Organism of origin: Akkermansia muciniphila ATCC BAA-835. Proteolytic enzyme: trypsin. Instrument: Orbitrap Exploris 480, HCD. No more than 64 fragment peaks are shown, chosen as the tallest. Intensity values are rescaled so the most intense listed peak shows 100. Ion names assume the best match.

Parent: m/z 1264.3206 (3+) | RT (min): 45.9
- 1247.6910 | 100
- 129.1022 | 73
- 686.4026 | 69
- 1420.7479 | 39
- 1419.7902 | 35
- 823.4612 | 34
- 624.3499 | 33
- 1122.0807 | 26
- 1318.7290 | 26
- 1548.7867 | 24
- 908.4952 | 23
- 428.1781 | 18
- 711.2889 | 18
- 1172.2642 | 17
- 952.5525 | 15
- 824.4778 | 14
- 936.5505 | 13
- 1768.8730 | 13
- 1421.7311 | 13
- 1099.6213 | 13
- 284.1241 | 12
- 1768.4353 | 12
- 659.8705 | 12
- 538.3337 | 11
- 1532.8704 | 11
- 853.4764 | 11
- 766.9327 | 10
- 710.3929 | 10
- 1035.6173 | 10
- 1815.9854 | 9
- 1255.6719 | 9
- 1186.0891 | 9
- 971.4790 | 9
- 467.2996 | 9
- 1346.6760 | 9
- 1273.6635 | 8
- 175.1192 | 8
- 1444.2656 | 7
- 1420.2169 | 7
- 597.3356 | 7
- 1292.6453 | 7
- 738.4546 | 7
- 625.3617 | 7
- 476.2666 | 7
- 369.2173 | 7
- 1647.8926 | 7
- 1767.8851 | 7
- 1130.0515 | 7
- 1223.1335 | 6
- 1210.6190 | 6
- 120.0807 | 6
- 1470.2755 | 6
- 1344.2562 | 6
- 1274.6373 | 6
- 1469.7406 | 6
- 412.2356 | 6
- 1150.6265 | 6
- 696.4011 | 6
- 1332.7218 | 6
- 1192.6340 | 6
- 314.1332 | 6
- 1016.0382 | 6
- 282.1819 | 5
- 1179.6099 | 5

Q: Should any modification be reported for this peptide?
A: Yes: propionamide on C12.

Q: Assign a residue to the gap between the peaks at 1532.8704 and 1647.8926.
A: The observed gap, 115.0222, agrees with the residue mass of aspartate (D), 115.0269.

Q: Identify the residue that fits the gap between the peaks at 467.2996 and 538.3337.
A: Here the gap is 71.0341, a match for alanine (A) with its residue mass of 71.0371.

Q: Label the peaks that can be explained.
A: 175.1192 y1, 476.2666 y4, 686.4026 y6, 823.4612 y7, 412.2356 y7++, 936.5505 y8, 1035.6173 y9, 1150.6265 y10, 1247.6910 y11, 624.3499 y11++, 1318.7290 y12, 659.8705 y12++, 1419.7902 y13, 710.3929 y13++, 1532.8704 y14, 766.9327 y14++, 1647.8926 y15, 1815.9854 y17, 908.4952 y17++, 1016.0382 y19++, 1122.0807 y21++, 1186.0891 y23++, 1346.6760 y25++, 1420.2169 y26++, 1469.7406 y27++, 1767.8851 y33++, 467.2996 b5, 538.3337 b6, 625.3617 b7, 738.4546 b8, 853.4764 b9, 952.5525 b10, 1099.6213 b11, 1273.6635 b12, 1420.7479 b13, 1548.7867 b15, 1130.0515 b22++, 120.0807 b3-H2O++, 1255.6719 b12-H2O, 282.1819 PIA internal, 284.1241 APD internal, 314.1332 PDT internal, 369.2173 PIAS internal, 428.1781 PDTN internal

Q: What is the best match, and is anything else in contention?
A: GAKPIASLDVFC[Propionamide]FGAPDTNPADITAPDVIHPLGIMR
How sure: highly likely
Alternatives: none in contention

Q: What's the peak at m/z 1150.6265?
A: Ion: y10. m/z: 1150.6265. Corresponds to the last 10 residues (DVIHPLGIMR), charge 1+.